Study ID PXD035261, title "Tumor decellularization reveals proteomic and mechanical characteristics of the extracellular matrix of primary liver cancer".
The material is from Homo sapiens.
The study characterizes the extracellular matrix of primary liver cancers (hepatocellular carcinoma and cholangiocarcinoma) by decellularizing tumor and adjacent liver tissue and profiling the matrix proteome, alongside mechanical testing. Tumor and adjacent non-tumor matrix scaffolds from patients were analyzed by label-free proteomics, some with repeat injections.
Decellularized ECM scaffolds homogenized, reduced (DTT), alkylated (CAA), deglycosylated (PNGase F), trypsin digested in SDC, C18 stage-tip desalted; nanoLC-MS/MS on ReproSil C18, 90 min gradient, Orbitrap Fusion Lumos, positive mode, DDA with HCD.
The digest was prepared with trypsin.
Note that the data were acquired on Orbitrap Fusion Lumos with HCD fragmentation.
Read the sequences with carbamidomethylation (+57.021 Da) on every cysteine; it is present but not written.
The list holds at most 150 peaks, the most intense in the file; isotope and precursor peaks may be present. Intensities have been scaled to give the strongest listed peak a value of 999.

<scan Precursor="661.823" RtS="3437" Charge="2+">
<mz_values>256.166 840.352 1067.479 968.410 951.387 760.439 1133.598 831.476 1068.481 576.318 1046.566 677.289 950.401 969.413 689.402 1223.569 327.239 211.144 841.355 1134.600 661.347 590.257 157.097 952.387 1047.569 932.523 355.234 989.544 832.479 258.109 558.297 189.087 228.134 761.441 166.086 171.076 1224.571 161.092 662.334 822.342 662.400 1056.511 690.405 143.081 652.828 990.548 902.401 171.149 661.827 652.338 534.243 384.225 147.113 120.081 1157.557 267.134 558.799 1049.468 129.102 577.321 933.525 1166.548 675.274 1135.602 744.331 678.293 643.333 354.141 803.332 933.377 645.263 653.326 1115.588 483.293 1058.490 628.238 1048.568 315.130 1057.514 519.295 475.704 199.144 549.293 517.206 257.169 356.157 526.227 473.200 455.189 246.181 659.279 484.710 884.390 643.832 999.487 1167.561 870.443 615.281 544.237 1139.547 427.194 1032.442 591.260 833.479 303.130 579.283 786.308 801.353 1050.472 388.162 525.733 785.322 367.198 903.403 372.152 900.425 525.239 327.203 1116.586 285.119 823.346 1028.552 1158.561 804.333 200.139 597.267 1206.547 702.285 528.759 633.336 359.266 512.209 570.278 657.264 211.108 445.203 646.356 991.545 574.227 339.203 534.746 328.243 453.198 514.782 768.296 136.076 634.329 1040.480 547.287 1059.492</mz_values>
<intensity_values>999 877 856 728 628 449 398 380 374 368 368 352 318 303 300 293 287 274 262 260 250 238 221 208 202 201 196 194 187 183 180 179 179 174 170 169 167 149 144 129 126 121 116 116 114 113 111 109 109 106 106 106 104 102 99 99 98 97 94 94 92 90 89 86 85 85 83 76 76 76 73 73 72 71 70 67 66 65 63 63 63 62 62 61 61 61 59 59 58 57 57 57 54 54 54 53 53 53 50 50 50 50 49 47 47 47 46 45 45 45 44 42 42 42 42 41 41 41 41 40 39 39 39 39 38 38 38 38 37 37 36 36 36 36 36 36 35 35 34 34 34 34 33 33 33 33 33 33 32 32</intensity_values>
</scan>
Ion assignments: immonium F 120.081, a2 129.102, immonium Y 136.076, b2 157.097, y1 166.086, internal-VV-28 171.149, internal-VV 199.144, internal-VQ-28 200.139, internal-VQ 228.134, b3 256.166, b3 M+1 257.169, y2 267.134, internal-VVQ 327.203, a4 327.239, a4 M+1 328.243, internal-SHE 354.141, b4 355.234, internal-GVVQ 384.225, internal-YSH 388.162, y4 453.198, y8-18^2 475.704, b5 483.293, y8^2 484.710, internal-YSHE 517.206, y9-18^2 525.239, y9-17^2 525.733, b10^2 528.759, y9^2 534.243, y9^2 M+1 534.746, b11-18^2 570.278, b11^2 579.283, y5 590.257, y5 M+1 591.260, b6 646.356, y6-18 659.279, precursor^2 661.827, precursor^2 M+1 662.334, y6 677.289, y6 M+1 678.293, y7-18 822.342, y7-18 M+1 823.346, y7 840.352, y7 M+1 841.355, b8 870.443, y8-18 950.401, y8-17 951.387, y8-17 M+1 952.387, y8 968.410, y8 M+1 969.413, b9 999.487, y9-18 1049.468, y9-18 M+1 1050.472, b10 1056.511, b10 M+1 1057.514, y9 1067.479, y9 M+1 1068.481, b11-18 1139.547, b11 1157.557, b11 M+1 1158.561, y10 1166.548, y10 M+1 1167.561, y11-17 1206.547, y11 1223.569, y11 M+1 1224.571
Candidates, best first:
#1 VGVVQYSHEGTF (near certain)
Modified residues: none | Chemical formula: C60H87N15O19 | Calculated monoisotopic mass: 1321.6303 Da | Share of listed intensity explained: 54% | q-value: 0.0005 | Protein match: Collagen alpha-2(VI) chain (COL6A2, P12110) | Position in protein: 660-671 | Species: Homo sapiens | Peptide ends: one end was not made by the enzyme | Order not fixed by the main ion series: none